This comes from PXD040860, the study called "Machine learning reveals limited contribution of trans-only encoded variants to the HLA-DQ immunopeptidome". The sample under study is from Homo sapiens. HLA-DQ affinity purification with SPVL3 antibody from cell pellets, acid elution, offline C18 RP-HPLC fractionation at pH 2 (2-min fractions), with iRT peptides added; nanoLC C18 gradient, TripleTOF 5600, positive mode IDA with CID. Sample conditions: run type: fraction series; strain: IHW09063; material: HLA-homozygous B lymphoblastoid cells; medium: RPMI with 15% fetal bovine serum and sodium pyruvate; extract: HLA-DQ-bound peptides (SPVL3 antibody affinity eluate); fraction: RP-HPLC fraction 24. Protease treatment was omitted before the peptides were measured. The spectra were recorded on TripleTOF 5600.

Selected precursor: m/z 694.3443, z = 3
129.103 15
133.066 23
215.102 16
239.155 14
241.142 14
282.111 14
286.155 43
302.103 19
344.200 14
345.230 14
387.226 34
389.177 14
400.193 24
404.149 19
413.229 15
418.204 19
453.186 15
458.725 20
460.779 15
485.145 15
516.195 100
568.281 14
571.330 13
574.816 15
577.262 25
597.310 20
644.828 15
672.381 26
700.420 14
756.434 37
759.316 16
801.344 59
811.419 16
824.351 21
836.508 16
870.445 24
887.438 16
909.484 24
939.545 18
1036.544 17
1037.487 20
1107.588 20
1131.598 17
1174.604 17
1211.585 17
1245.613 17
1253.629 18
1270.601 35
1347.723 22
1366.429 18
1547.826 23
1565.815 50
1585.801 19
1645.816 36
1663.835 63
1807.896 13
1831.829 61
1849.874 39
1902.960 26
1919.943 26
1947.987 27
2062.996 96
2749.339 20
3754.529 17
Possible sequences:
1) REDDFRRVVDFIDEGVN (confidence 90%)
Formula: C89H137N27O31 | Theoretical neutral mass: 2079.9974 Da | Share of listed intensity explained: 40% | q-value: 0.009 | Source protein: Serine hydroxymethyltransferase, mitochondrial (SHMT2, P34897) | Protein positions: 437-453 | Stretches of unproven order: R1-E2, F5-D10, F11-D13, E14-G15
Fragment assignments:
133.066  y1
215.102  y2-NH3
286.155  b2
302.103  internal DEG
400.193  y4-H2O
418.204  y4
516.195  b4
644.828  b10^2+
801.344  b6-H2O
1245.613  y11-NH3
1270.601  b10-H2O
1547.826  y13-H2O
1565.815  y13
1645.816  b13-H2O
1663.835  b13
1831.829  b15-H2O
1849.874  b15